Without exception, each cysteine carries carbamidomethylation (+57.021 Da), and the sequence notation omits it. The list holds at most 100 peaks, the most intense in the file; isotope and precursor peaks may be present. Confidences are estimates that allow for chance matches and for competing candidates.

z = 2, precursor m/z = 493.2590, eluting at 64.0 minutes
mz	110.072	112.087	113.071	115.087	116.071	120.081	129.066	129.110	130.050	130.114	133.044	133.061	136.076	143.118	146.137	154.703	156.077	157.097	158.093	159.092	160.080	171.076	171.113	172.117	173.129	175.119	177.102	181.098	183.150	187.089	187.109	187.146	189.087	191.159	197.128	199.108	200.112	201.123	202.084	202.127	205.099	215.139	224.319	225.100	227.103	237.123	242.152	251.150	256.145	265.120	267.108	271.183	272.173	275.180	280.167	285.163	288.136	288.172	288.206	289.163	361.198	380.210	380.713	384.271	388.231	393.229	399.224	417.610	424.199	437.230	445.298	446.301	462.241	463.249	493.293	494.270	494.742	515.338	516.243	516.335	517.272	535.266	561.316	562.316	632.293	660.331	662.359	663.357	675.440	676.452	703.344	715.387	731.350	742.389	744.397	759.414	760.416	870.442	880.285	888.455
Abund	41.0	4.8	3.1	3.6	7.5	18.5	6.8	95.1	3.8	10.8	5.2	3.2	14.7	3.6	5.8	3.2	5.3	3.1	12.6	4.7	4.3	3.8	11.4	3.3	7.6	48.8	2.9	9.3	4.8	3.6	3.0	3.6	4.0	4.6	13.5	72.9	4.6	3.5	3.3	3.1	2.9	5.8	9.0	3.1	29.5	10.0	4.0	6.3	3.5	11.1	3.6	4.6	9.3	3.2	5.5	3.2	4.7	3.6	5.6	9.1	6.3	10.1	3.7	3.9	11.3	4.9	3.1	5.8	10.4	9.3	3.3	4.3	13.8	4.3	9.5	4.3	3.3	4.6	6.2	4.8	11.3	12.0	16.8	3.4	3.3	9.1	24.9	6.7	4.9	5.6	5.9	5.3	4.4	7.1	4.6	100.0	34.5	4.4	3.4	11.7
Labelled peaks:
175.119 y1 +R
361.198 y2 +W
462.241 y3 +T
561.316 y4 +V
662.359 y5 +T
759.414 y6 +P
380.210 y6^2
888.455 y7 +E
227.103 b2 +PE
158.093 y1-17
742.389 y6-17
870.442 y7-18
199.108 a2
399.224 int(PTVT)
112.087 Imm-R-17
159.092 Imm-W
200.112 a2+i
380.713 y6^2+i
463.249 y3+i
562.316 y4+i
663.357 y5+i
760.416 y6+i
Possible identities:
#1 PEPTVTWR 99%
Modified residues: none; Elemental formula: C45H68N12O13; Bonds covered: 7 of 7; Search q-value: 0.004; Precursor neutral mass: 984.503 Da; Order not fixed by the main ion series: none

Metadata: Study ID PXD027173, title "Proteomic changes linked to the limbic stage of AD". Sample from Homo sapiens. Sample details: material: brain tissue, entorhinal cortex; clinical group: Alzheimer's disease (Braak stage III-IV); extract: NAS-d3 chemical acetylation, unenriched peptides (global proteome and acetylome). For digestion, trypsin was used. Instrument: Q Exactive HF (fragmentation by HCD).